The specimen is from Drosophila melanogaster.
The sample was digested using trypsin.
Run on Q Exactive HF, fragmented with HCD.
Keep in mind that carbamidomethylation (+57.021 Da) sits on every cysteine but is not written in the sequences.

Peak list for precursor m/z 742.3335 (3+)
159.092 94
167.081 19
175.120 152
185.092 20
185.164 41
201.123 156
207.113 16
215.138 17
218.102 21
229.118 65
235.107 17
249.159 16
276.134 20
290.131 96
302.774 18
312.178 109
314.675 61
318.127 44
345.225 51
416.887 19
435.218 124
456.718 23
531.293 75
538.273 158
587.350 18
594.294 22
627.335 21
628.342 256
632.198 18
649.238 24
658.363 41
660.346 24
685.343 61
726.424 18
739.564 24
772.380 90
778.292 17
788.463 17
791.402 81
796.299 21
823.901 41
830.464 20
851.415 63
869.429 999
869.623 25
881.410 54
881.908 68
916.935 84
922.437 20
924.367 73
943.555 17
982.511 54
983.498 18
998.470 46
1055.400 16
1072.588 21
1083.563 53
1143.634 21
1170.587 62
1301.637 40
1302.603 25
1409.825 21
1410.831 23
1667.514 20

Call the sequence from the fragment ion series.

The precursor is at m/z 742.3335, its charge is 3+, and its neutral mass is 2223.979 Da.

y series, read from the C-terminus, starting from water plus a proton (19.018):
y1 175.120: +156.102 = R
y2 312.178: +137.058 = H
y4 538.273: +226.095 = a gap (could be E + P, in either order)
y5 685.343: +147.070 = F
y6 772.380: +87.037 = S
y7 869.429: +97.049 = P
y8 982.511: +113.082 = L/I
y9 1083.563: +101.052 = T
y10 1170.587: +87.024 = S
y11 1301.637: +131.050 = M
Last y -> MH+ (whole peptide): 923.35 = an unassigned stretch

The b ions, taken from the N-terminus, build up from a proton (1.007):
b2 318.127: +317.120 = a gap (could be M + W, in either order)
b? 649.238: +331.111 = an unassigned stretch
b? 796.299: +147.061 = F
b? 924.367: +128.068 = Q
b? 1055.400: +131.033 = M

What the steps support is (317.120 Da)(331.111 Da)FQMSTLPSF(226.095 Da)HR; they leave the rest open. Read L as L or I.

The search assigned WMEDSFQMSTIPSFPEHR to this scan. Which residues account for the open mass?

WM weighs 317.120, for the gap of 317.120.
EDS weighs 331.102, for the gap of 331.111.
PE weighs 226.095, for the gap of 226.095.
The peptide's calculated mass is 2223.972 Da.

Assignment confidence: 99%
What each peak is: y1 at 175.120 | y2 at 312.178 | y4 at 538.273 | y5 at 685.343 | y6 at 772.380 | y7 at 869.429 | y7++ at 435.218 | y8 at 982.511 | y9 at 1083.563 | y10 at 1170.587 | y11 at 1301.637 | b2 at 318.127 | b5 at 649.238 | b6 at 796.299 | b7 at 924.367 | b8 at 1055.400 | y7-H2O at 851.415 | y15-NH3++ at 881.410 | b6-H2O at 778.292 | a2 at 290.131 | internal PS-H2O at 167.081 | internal PS at 185.092 | internal SF-CO at 207.113 | internal TI at 215.138 | internal SF at 235.107 | internal FQ at 276.134 | immonium W at 159.092 | y15-NH3++ M+1 at 881.908